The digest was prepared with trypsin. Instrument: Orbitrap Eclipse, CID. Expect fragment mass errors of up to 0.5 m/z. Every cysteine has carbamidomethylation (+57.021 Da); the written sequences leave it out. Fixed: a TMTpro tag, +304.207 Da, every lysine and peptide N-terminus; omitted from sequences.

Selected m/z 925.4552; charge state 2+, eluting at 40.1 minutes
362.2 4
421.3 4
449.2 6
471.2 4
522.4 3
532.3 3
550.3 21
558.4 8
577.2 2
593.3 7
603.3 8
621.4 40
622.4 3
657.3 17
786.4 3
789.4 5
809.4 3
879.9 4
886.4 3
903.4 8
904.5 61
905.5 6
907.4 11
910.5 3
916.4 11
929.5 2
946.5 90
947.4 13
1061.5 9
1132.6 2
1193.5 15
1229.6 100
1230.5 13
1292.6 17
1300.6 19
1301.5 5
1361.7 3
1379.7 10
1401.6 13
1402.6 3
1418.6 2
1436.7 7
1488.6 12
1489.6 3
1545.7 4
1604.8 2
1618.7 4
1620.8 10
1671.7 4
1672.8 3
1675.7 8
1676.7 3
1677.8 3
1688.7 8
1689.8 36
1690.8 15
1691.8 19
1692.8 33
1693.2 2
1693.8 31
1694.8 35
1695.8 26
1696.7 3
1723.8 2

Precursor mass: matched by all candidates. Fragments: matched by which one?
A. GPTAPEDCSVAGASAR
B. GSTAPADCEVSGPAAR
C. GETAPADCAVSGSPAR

B, i.e. GSTAPADCEVSGPAAR. Matched ions (b and y): 6 for A, 23 for B and 6 for C.

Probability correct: 0.99
Fragment matches:
362.2  b1
421.3  a2
449.2  b2
471.2  y5
522.4  a3
532.3  b3-H2O
550.3  b3
558.4  y6
593.3  a4
603.3  b4-H2O
621.4  b4
622.4  b4 M+1
657.3  y7
786.4  y8
789.4  b6
886.4  b7-H2O
904.5  b7
905.5  b7 M+1
916.4  precursor-H2O 2+
929.5  y9-NH3
946.5  y9
947.4  y9 M+1
1061.5  y10
1132.6  y11
1193.5  b9
1229.6  y12
1230.5  y12 M+1
1292.6  b10
1300.6  y13
1301.5  y13 M+1
1361.7  b11-H2O
1379.7  b11
1401.6  y14
1402.6  y14 M+1
1418.6  b12-H2O
1436.7  b12
1488.6  y15
1489.6  y15 M+1
1604.8  b14
1675.7  b15
1676.7  b15 M+1